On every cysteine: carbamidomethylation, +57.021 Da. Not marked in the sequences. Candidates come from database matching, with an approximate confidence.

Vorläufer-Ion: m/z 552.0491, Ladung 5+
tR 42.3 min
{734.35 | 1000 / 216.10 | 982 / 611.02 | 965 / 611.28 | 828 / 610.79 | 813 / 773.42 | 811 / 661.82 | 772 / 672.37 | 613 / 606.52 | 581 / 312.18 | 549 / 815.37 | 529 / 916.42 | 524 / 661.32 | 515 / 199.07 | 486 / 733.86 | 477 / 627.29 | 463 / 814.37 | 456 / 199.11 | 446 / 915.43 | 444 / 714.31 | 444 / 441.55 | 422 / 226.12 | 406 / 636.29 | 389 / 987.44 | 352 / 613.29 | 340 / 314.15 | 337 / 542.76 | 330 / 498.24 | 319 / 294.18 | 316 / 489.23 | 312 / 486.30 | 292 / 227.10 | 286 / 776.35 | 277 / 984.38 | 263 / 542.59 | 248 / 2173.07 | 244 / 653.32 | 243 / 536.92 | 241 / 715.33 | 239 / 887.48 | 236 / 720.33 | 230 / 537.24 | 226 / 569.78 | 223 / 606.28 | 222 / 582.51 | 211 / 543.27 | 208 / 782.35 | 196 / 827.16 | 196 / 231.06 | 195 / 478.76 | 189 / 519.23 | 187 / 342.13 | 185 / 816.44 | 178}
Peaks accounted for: 734.35 y(13)++ | 216.10 b(2) | 312.18 y(2) | 815.37 y(7) | 916.42 y(8) | 199.07 b(2)-NH3 | 627.29 y(5) | 714.31 y(6) | 636.29 y(11)++ | 987.44 y(9) | 314.15 y(5)++ | 498.24 y(4) | 342.13 internal-PED
Peptide: NTTPEDEEMNKPVFHATTSQ[Deamidated]GEHR
P(correct): 90%
Lower-ranked matches: nothing close
Modified residues: deamidation on Q20 | Chemical formula: C114H174N34O44S | Cleavages seen: 10 of 23 | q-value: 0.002 | Taxon: Ramazzottius varieornatus | Order not shown by the fragments: N1-T2, T3-K11, P12-V13, F14-H15, G21-E22, H23-R24

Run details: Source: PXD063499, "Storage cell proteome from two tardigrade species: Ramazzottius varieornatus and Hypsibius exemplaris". Organisms in this study: Ramazzottius varieornatus and Hypsibius exemplaris. Proteins were proteolysed with trypsin. Acquisition details: instrument Orbitrap Exploris 480, fragmentation HCD.